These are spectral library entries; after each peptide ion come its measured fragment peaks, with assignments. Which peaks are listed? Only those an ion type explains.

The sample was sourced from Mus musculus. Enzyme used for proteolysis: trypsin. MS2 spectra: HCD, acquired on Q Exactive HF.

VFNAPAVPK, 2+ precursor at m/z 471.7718
(120.081 100) F immonium
(244.165 60) y2
(219.148 52) a2
(268.164 21) int. PAV
(169.097 21) int. AP
(511.322 19) y5
(696.400 18) y7
(129.102 17) y1-H2O
(354.175 14) int. NAPA
(247.143 13) b2
(147.112 12) y1
(262.118 10) int. FN
(226.154 9) y2-H2O
(158.092 8) int. NA-CO
(130.086 7) y1-NH3
(582.359 6) y6
(343.233 6) y3
(141.102 6) int. AP-CO
(283.139 5) int. NAP
(240.132 5) int. APA
(843.465 5) y8
(361.187 5) b3
(186.087 5) int. NA
(339.202 4) int. APAV
Confidence: 99%

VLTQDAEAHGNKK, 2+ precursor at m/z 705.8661
(185.164 100) a2
(213.159 72) b2
(969.473 72) y9
(1198.578 63) y11
(129.102 50) y1-H2O
(854.446 39) y8
(599.794 38) y11++
(583.330 33) y5
(446.272 33) y4
(147.112 31) y1
(230.114 28) int. TQ
(345.142 26) int. TQD
(654.367 24) y6
(783.415 18) y7
(130.086 14) y1-NH3
(314.204 11) b3
(590.791 8) y11-H2O++
(1180.560 7) y11-H2O
(275.208 6) y2
(244.093 6) int. QD
(212.104 6) int. TQ-H2O
(540.268 6) b5-NH3
(549.269 5) y10++
(952.452 5) y9-NH3
Confidence: 99%